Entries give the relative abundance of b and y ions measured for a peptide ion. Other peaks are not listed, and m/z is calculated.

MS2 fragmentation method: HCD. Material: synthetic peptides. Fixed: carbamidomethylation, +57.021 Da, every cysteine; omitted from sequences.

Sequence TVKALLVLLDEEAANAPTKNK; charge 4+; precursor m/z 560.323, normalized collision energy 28
147.113 2 y1
201.123 7 b2
261.156 3 y2
294.179 1 y5^2+
313.715 2 b6^2+
329.698 1 y6^2+
363.250 6 b7^2+
400.255 1 b4
419.792 9 b8^2+
422.238 3 y8^2+
457.756 8 y9^2+
467.572 8 y13^3+
476.334 2 b9^2+
505.267 5 y14^3+
513.340 4 b5
522.278 11 y10^2+
533.847 1 b10^2+
538.290 2 y15^3+
586.799 21 y11^2+
626.424 28 b6
644.312 100 y12^2+
658.388 9 y6
680.056 1 y19^3+
700.854 75 y13^2+
725.492 44 b7
757.396 42 y14^2+
772.431 3 y7
806.931 5 y15^2+
838.576 22 b8
843.468 4 y8
914.505 3 y9
1043.548 1 y10

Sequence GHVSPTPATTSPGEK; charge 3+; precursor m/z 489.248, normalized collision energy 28
147.113 8 y1
195.088 28 b2
239.624 7 b5^2+
276.155 13 y2
290.148 16 b6^2+
294.156 30 b3
338.674 15 b7^2+
360.182 5 y7^2+
374.193 8 b8^2+
381.188 42 b4
430.230 32 y4
444.227 100 y9^2+
478.241 10 b5
517.262 28 y5
543.277 5 y11^2+
579.289 92 b6
618.309 36 y6
719.357 74 y7
747.378 12 b8
790.394 35 y8
887.447 30 y9

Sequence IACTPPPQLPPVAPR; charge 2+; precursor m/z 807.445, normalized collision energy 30
175.119 1 y1
185.128 6 b2
272.172 3 y2
343.209 3 y3
345.159 8 b3
446.207 4 b4
487.793 6 y9^2+
536.319 25 y10^2+
539.330 2 y5
543.260 1 b5
584.846 100 y11^2+
635.369 3 y12^2+
636.383 24 y6
749.467 3 y7
865.424 1 b8
877.525 1 y8
974.578 11 y9
978.508 2 b9
1071.631 24 y10
1168.684 56 y11
1269.731 5 y12

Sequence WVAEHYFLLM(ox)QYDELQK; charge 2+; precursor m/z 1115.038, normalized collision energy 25
275.171 35 y2
357.192 11 b3
388.255 43 y3
517.298 40 y4
623.294 56 b5
632.325 16 y5
786.357 72 b6
856.893 12 b13^2+
872.424 77 y13^2+
921.414 18 b14^2+
923.447 17 y7
933.425 68 b7
936.945 16 y14^2+
972.464 100 y15^2+
977.956 11 b15^2+
1041.985 20 b16^2+
1046.509 62 b8
1070.482 55 y8
1159.594 54 b9
1183.566 51 y9
1296.650 35 y10
1306.629 17 b10
1434.688 15 b11
1443.719 56 y11
1606.782 55 y12
1712.778 12 b13

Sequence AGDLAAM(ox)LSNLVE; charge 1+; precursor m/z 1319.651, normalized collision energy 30
244.093 15 b3
357.177 18 b4
499.251 60 b6
561.288 7 y5
646.286 100 b7
674.372 9 y6
759.371 58 b8
846.403 23 b9
960.445 29 b10
1073.530 84 b11

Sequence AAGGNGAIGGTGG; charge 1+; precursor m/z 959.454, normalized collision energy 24
428.189 10 b6
461.235 48 y6
499.226 42 b7
532.273 17 y7
589.294 17 y8
612.310 100 b8
669.331 22 b9
703.337 13 y9
726.353 23 b10
760.358 15 y10
817.380 44 y11
827.401 49 b11
884.422 16 b12
888.417 6 y12

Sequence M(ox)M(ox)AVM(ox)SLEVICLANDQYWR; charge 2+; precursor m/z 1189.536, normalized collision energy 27
175.119 23 y1
366.115 23 b3
465.184 47 b4
767.347 15 y5
881.390 24 y6
952.427 51 y7
1040.446 18 b9
1225.542 100 y9
1338.626 73 y10
1437.694 20 y11
1566.737 56 y12
1766.853 18 y14

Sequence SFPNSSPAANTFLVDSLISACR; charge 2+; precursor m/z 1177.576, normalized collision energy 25
335.150 1 y2
406.187 1 y3
493.219 10 y4
606.303 3 y5
620.267 4 b6
806.419 4 y7
859.394 2 b9
867.946 11 y16^2+
911.462 1 y17^2+
921.446 9 y8
954.978 1 y18^2+
1020.514 5 y9
1060.526 100 y20^2+
1133.598 7 y10
1134.060 1 y21^2+
1280.667 4 y11
1381.714 5 y12
1433.706 2 b14
1495.757 6 y13
1566.794 4 y14
1734.884 22 y16
1821.916 4 y17
1908.948 1 y18

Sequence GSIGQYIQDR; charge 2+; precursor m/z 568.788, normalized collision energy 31
145.061 3 b2
175.119 13 y1
258.145 3 b3
290.146 6 y2
315.166 5 b4
347.680 1 y5^2+
411.709 2 y6^2+
418.204 20 y3
443.225 2 b5
496.762 2 y8^2+
531.289 27 y4
606.288 1 b6
694.352 55 y5
719.372 1 b7
822.410 20 y6
879.432 100 y7
992.516 5 y8

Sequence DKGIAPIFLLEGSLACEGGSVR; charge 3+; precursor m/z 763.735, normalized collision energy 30
175.119 10 y1
244.129 5 b2
274.187 5 y2
361.219 7 y3
382.671 7 y7^2+
414.235 9 b4
418.190 3 y8^2+
418.241 8 y4
421.742 12 b8^2+
475.262 34 y5
478.284 15 b9^2+
485.272 17 b5
534.826 9 b10^2+
582.325 2 b6
599.348 7 b11^2+
604.305 25 y6
627.858 4 b12^2+
671.374 6 b13^2+
695.409 22 b7
764.336 94 y7
835.373 100 y8
842.477 46 b8
948.457 18 y9
955.561 39 b9
1035.489 14 y10
1068.645 12 b10
1092.510 45 y11
1197.688 4 b11
1221.553 20 y12
1254.709 4 b12
1334.637 5 y13
1341.741 6 b13

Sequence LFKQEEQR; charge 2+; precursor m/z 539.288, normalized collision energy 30
175.119 9 y1
261.160 11 b2
303.178 10 y2
389.255 3 b3
409.212 100 y6^2+
432.220 10 y3
482.746 53 y7^2+
517.313 8 b4
561.263 33 y4
646.356 2 b5
689.321 78 y5
775.398 4 b6
817.416 57 y6
964.485 6 y7

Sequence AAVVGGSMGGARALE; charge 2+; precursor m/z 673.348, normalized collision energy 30
143.081 9 b2
148.060 12 y1
242.150 65 b3
261.145 3 y2
341.218 11 b4
398.240 3 b5
455.261 3 b6
488.283 3 y4
503.243 2 y11^2+
542.293 3 b7
552.777 7 y12^2+
559.320 2 y5
599.822 2 b14^2+
602.311 3 y13^2+
616.341 12 y6
673.363 77 y7
804.403 15 y8
891.435 13 y9
948.457 27 y10
1005.478 100 y11
1085.552 2 b13
1104.547 31 y12
1203.615 3 y13